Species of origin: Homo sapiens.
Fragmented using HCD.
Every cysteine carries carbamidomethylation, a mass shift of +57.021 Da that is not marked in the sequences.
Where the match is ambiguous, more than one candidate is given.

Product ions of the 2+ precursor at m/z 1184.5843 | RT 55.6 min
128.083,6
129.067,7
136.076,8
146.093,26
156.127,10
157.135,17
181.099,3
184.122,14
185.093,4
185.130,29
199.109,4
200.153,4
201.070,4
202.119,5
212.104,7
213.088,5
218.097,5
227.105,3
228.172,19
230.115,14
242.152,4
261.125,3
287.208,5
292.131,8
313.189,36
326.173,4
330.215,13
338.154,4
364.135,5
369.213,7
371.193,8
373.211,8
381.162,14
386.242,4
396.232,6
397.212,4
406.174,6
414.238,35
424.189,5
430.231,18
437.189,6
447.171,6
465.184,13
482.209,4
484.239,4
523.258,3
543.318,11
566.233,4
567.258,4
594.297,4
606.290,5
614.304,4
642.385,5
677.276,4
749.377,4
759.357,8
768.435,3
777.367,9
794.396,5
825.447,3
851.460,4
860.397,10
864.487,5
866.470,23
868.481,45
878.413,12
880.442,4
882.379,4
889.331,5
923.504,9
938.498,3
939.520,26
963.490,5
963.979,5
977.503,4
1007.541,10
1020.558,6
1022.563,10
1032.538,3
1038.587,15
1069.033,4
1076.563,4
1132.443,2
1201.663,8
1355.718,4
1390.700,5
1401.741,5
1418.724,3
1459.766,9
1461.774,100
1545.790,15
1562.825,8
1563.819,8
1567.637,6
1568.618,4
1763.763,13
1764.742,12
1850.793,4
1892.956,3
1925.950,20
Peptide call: [Carbamyl]-LQTPCYTPYYVAPEVLGPEK
Confidence: confident
PTMs: carbamylation on the N-terminus
Calculated mass: 2367.1457 Da
Error: +3.5 ppm
From protein: MAP kinase-activated protein kinase 3 (MAPKAPK3, Q16644)
Position in protein: 199-218
Taxon: Homo sapiens
Explained peaks: {"Imm-Y": 136.076, "int. PEV": 326.173, "y3": 373.211, "int. VAPE": 397.212, "int. PYY": 424.189, "y4": 430.231, "int. PYYV": 523.258, "y5": 543.318, "int. PYYVA": 594.297, "y6": 642.385, "y8-17": 851.460, "y8": 868.481, "y9": 939.520, "y10": 1038.587, "y11": 1201.663, "y13": 1461.774, "y14-17": 1545.790, "y14": 1562.825, "y14 iso1": 1563.819}